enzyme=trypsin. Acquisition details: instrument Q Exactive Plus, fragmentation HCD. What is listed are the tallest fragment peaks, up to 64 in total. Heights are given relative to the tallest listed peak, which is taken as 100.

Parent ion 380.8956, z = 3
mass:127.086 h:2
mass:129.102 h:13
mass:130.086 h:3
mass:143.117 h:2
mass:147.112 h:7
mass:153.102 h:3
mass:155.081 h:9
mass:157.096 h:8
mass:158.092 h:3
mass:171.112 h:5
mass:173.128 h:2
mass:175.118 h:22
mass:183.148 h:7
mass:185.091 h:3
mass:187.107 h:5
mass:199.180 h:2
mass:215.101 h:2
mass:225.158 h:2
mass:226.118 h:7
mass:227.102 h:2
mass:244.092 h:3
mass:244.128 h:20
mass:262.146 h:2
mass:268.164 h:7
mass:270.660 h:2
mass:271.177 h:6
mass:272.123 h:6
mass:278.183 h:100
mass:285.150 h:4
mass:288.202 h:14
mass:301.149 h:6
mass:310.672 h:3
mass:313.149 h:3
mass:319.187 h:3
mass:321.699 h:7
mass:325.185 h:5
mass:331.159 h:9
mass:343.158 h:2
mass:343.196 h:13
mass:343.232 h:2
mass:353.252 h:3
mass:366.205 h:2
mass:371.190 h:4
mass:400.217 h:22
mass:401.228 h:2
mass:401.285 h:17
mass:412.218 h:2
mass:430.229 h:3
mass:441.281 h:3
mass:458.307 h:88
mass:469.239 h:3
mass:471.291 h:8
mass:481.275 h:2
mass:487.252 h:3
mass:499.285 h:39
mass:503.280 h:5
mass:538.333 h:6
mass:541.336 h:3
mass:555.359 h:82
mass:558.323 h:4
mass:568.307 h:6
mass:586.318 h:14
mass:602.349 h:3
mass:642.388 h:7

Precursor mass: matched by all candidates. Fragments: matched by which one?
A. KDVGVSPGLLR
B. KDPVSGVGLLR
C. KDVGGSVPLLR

A - KDVGVSPGLLR. Totals of matched b and y ions: 13 for A, 5 for B and 6 for C.

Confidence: 99%
Peak identities: 175.118: y1 | 288.202: y2 | 401.285: y3 | 458.307: y4 | 555.359: y5 | 278.183: y5^2 | 642.388: y6 | 321.699: y6^2 | 244.128: b2 | 343.196: b3 | 400.217: b4 | 499.285: b5 | 586.318: b6 | 158.092: y1-NH3 | 271.177: y2-NH3 | 441.281: y4-NH3 | 538.333: y5-NH3 | 226.118: b2-H2O | 227.102: b2-NH3 | 325.185: b3-H2O | 481.275: b5-H2O | 568.307: b6-H2O | 285.150: b6-NH3^2 | 471.291: a5 | 558.323: a6 | 127.086: internal PG-CO | 129.102: internal VG-CO | 143.117: internal GL-CO | 155.081: internal PG | 157.096: internal VG | 171.112: internal GL | 185.091: internal SP | 187.107: internal VS | 215.101: internal DV | 268.164: internal PGL | 272.123: internal DVG | 371.190: internal DVGV